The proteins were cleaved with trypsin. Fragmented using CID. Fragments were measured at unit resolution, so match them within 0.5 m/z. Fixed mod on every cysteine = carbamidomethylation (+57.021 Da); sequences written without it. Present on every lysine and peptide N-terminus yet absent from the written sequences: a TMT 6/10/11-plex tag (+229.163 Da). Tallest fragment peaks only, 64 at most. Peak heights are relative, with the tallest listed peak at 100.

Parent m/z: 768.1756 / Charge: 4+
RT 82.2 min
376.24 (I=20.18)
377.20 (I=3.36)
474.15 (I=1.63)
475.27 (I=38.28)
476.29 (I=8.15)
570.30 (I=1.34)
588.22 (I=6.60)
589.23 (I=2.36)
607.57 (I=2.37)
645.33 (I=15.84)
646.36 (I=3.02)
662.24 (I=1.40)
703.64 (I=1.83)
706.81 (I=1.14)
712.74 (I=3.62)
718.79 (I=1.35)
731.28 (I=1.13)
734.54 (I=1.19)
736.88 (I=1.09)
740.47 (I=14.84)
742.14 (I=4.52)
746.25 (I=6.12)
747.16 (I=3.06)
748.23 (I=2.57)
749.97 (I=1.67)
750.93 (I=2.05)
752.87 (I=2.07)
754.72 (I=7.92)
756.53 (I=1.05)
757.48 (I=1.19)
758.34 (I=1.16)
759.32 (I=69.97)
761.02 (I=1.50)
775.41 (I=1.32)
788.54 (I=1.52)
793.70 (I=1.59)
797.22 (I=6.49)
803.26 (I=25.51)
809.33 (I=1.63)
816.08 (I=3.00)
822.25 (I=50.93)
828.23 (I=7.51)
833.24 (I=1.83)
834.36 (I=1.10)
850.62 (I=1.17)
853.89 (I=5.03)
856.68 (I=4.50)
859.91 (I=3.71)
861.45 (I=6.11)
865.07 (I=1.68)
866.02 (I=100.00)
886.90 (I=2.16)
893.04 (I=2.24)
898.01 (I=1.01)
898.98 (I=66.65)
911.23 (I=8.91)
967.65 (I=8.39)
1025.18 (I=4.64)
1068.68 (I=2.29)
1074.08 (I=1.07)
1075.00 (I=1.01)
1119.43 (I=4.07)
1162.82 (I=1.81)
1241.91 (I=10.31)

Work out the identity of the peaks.
376.24 → y1 +K
475.27 → y2 +V
588.22 → y3 +I
645.33 → y4 +G
746.25 → y5 +T
861.45 → b11(2+)
911.23 → b12(2+) +V
967.65 → b13(2+) +L
1025.18 → b14(2+) +D
1068.68 → b15(2+) +S
1241.91 → b19(2+)
377.20 → y1+i
476.29 → y2+i
589.23 → y3+i
646.36 → y4+i
747.16 → y5+i

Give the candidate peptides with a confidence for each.
- LEGIDKYEDAEVLDSTSTGIVK [confident]

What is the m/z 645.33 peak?
m/z 645.33 = y4; the last 4 residues (GIVK), charge 1+.

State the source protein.
WD repeat-containing protein 44 (Wdr44, Q6NVE8), residues 867 to 888.